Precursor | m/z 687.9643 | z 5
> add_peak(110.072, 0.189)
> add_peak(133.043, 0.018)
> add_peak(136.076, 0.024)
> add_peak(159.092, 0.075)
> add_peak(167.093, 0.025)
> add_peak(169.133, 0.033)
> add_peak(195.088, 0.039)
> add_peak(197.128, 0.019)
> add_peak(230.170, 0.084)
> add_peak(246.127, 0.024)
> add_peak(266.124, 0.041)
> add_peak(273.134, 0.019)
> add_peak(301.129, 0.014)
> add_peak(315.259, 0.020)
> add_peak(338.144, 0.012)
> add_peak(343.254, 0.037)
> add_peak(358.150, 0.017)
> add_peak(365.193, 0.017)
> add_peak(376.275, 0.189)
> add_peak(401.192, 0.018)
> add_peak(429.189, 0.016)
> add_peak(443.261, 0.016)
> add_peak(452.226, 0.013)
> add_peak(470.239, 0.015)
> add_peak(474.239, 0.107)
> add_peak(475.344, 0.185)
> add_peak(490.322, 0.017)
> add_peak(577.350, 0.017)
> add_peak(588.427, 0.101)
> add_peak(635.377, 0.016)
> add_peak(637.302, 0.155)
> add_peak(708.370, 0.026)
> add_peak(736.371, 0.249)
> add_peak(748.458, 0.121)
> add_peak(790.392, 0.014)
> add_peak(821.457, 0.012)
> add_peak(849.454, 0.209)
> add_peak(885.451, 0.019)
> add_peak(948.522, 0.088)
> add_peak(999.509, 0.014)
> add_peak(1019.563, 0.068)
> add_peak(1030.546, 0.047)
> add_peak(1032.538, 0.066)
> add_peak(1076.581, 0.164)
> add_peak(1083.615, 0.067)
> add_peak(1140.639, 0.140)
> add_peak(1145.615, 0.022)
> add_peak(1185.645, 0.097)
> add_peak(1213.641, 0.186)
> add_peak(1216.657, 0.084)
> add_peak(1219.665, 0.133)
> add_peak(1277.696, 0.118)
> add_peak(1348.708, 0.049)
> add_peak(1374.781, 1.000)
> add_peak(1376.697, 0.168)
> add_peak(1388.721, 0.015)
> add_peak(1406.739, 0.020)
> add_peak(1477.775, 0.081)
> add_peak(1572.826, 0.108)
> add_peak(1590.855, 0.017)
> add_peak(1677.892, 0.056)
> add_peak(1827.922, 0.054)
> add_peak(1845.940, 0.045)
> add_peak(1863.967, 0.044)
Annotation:
- y1 +K[TMT6plex], 376.275
- y2 +V, 475.344
- y3 +L, 588.427
- y4 +C[Carbamidomethyl], 748.458
- y5^2 +H, 443.261
- y7 +PT, 1083.615
- y8 +G, 1140.639
- y9 +H, 1277.696
- y10 +E, 1406.739
- y11 +A, 1477.775
- y12 +I, 1590.855
- y13 +S, 1677.892
- y14 +W, 1863.967
- y16^2 +PV, 1030.546
- b2 +[TMT6plex]-ED, 474.239
- b3 +Y, 637.302
- b4 +V, 736.371
- b5 +L, 849.454
- b6 +V, 948.522
- b7 +A, 1019.563
- b8 +G, 1076.581
- b9 +H, 1213.641
- b10 +Y, 1376.697
- b12 +PV, 1572.826
- b14 +WS, 1845.940
- y10-18, 1388.721
- b14-18, 1827.922
- a5, 821.457
- a9, 1185.645
- a10, 1348.708
- int. GH-28, 167.093
- int. PV-28, 169.133
- int. GH, 195.088
- int. PV, 197.128
- int. AGH, 266.124
- int. HY-28, 273.134
- int. HY, 301.129
- int. AEH, 338.144
- int. GHY, 358.150
- int. VAGH, 365.193
- int. AGHY, 429.189
- int. PVWS, 470.239
- immonium H, 110.072
- immonium C(cam), 133.043
- immonium Y, 136.076
- immonium W, 159.092
- tag ion, 230.170
Best candidate: [TMT6plex]-EDYVLVAGHYPVWSIAEHGPTHC[Carbamidomethyl]LVK[TMT6plex]
Posterior probability: 0.99
Modifications: a TMT 6/10/11-plex tag on the N-terminus, carbamidomethylation on C23 and a TMT 6/10/11-plex tag on K26; Theoretical neutral mass: 3434.7851 Da; Precursor error: +0.0 ppm; Bonds covered: 22 of 25; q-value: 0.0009; Protein: Tartrate-resistant acid phosphatase type 5 (ACP5, P13686); Protein positions: 197-222; Taxon: Homo sapiens; Measured neutral mass: 3434.785 Da; Residues the ladder does not order: E1-D2, P11-V12, P20-T21

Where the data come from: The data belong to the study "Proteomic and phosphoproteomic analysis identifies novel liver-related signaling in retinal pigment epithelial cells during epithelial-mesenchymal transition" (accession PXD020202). Source species: Homo sapiens. Sample conditions: strain: hiPSC-derived retinal pigment epithelium (from IMR-90 fibroblast iPSCs); material: cells. Peptides were generated by digestion with trypsin. Spectrometer: Q Exactive. The software merged each recognised isotope cluster into one peak at charge 1.